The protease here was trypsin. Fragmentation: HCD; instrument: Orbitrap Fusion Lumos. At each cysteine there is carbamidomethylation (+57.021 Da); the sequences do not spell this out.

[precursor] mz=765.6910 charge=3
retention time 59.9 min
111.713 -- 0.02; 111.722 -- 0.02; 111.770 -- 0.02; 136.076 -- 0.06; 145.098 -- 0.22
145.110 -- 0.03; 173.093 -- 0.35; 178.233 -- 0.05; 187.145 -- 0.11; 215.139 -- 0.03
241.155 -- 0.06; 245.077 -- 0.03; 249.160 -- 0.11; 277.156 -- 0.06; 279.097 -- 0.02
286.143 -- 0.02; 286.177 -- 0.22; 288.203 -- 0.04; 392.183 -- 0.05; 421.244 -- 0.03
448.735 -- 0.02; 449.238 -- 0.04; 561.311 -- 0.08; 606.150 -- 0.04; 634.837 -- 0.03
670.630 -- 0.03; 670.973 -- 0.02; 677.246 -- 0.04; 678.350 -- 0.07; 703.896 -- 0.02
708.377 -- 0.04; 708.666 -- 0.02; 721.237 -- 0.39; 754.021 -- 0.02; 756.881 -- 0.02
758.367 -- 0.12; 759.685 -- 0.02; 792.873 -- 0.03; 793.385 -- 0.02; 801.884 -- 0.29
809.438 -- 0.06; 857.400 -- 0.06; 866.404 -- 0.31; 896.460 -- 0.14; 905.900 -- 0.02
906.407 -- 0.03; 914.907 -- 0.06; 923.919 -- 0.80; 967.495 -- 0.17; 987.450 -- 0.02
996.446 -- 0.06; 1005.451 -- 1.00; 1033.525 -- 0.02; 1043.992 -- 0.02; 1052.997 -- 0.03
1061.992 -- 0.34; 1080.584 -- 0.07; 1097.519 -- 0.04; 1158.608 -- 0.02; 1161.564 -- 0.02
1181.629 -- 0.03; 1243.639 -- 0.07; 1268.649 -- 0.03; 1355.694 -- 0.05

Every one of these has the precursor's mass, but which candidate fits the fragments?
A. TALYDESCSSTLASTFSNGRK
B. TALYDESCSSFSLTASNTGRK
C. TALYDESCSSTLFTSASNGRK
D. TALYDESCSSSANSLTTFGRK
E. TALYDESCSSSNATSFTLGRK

The answer is TALYDESCSSTLASTFSNGRK, option A. b and y ions matched to peaks: 20 for A, 15 for B, 18 for C, 15 for D and 15 for E.

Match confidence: high
Assigned peaks: 136.08: Imm-Y | 145.10: a2 | 173.09: b2 | 187.15: int. TL-CO | 215.14: int. TL | 245.08: int. DE | 249.16: int. LY-CO | 277.16: int. LY | 279.10: int. YD | 286.18: b3 | 392.18: int. LYD | 421.24: a4 | 448.74: y8²⁺ | 449.24: b4 | 561.31: y5 | 634.84: y12²⁺ | 678.35: y13²⁺ | 708.38: y6 | 758.37: y14²⁺ | 759.69: precursor-H2O³⁺ | 792.87: y15-H2O²⁺ | 801.88: y15²⁺ | 857.40: y16-H2O²⁺ | 866.40: y16²⁺ | 896.46: y8 | 914.91: y17-H2O²⁺ | 923.92: y17²⁺ | 967.50: y9 | 996.45: y18-H2O²⁺ | 1005.45: y18²⁺ | 1061.99: y19²⁺ | 1080.58: y10 | 1097.52: y20²⁺ | 1181.63: y11 | 1355.69: y13